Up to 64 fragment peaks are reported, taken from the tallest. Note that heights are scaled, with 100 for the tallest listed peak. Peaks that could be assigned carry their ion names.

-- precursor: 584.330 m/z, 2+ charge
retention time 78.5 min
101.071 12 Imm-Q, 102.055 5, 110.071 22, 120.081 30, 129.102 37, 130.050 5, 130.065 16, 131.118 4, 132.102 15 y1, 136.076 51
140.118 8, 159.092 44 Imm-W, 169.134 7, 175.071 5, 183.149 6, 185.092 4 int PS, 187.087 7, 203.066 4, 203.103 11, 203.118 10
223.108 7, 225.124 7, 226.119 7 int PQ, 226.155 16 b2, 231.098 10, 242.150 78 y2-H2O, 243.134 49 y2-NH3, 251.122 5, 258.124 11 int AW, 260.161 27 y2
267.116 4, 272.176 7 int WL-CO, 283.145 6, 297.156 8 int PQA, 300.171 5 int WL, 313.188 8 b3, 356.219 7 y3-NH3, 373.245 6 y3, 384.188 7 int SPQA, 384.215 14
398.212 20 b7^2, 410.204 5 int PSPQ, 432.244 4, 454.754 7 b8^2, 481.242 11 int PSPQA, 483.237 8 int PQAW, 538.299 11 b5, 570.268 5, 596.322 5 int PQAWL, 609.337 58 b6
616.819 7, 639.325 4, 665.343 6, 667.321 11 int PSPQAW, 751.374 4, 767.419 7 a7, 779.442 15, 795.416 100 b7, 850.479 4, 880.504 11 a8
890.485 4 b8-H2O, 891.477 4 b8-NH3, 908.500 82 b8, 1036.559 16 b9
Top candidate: KPSPQAWLQL
Match confidence: 99%
Also possible: none found
Modifications: none | Elemental formula: C55H86N14O14 | Monoisotopic mass: 1166.6448 Da | Bonds covered: 7 of 9 | Protein match: E3 ubiquitin-protein ligase RNF213 (RNF213, Q63HN8)

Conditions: Species sampled: Homo sapiens. The study asks whether HLA class I presents immunogenic cryptic peptides from noncoding genomic regions in ovarian cancer. HLA-I immunopeptidomics combined with RNA sequencing was applied to five metastatic ovarian tumors, and prioritized cryptic peptides were tested for stimulation of autologous CD8+ T cells. Sample conditions: clinical group: metastatic ovarian cancer; extract: HLA class I immunopeptidome. Undigested sample; no protease applied. How were the spectra acquired? On Orbitrap Eclipse, using HCD.